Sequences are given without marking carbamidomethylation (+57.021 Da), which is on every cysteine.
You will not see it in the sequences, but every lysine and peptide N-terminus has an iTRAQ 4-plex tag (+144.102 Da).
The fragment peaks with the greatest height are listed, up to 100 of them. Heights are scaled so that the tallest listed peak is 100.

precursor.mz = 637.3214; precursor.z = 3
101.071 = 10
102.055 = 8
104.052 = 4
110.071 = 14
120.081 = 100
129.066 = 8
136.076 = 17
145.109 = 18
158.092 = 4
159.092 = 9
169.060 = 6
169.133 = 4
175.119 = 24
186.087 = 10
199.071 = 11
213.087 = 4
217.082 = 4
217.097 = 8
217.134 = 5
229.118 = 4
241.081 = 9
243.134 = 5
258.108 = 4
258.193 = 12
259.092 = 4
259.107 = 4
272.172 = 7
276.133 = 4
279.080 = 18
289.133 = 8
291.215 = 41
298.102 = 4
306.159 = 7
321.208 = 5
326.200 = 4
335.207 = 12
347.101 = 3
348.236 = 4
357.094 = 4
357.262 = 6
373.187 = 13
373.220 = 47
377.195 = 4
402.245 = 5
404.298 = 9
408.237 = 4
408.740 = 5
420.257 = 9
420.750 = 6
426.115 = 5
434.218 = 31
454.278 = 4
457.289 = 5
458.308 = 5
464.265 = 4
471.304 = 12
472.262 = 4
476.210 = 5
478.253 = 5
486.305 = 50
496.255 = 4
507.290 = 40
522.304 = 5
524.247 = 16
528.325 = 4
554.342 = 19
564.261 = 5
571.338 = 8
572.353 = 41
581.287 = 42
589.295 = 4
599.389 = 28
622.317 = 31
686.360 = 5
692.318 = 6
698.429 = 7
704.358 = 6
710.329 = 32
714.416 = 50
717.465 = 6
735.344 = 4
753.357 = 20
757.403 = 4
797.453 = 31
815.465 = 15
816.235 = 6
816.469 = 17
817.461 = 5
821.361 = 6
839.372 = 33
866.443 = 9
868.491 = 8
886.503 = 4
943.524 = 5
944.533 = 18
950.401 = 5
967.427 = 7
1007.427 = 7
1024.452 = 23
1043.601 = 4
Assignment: LDILDTAGQEEFGAMR
Probability correct: 99%
Formula: C79[13C]3H132N21[15N]O28S
Matched intensity: 55%
Cleavages seen: 15 of 15
Ion assignments: 175.119 (y1) | 306.159 (y2) | 377.195 (y3) | 434.218 (y4) | 581.287 (y5) | 710.329 (y6) | 839.372 (y7) | 967.427 (y8) | 1024.452 (y9) | 258.193 (b1) | 373.220 (b2) | 486.305 (b3) | 599.389 (b4) | 714.416 (b5) | 815.465 (b6) | 886.503 (b7) | 943.524 (b8) | 158.092 (y1-NH3) | 289.133 (y2-NH3) | 564.261 (y5-NH3) | 692.318 (y6-H2O) | 821.361 (y7-H2O) | 950.401 (y8-NH3) | 1007.427 (y9-NH3) | 797.453 (b6-H2O) | 868.491 (b7-H2O) | 458.308 (a3) | 129.066 (int(AG)) | 186.087 (int(GQ)) | 199.071 (int(DT-H2O)) | 217.082 (int(DT)) | 229.118 (int(DI)) | 241.081 (int(EE-H2O)) | 258.108 (int(QE)) | 259.092 (int(EE)) | 276.133 (int(FGA)) | 101.071 (Imm-Q) | 102.055 (Imm-E) | 104.052 (Imm-M) | 120.081 (Imm-F) | 145.109 (cleaved tag)

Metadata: Taxon: Mus musculus. Sample conditions: material: sperm; itraq mix: Cmtm4 knockout and wild type. The peptides result from digestion with trypsin. Acquired on Q Exactive.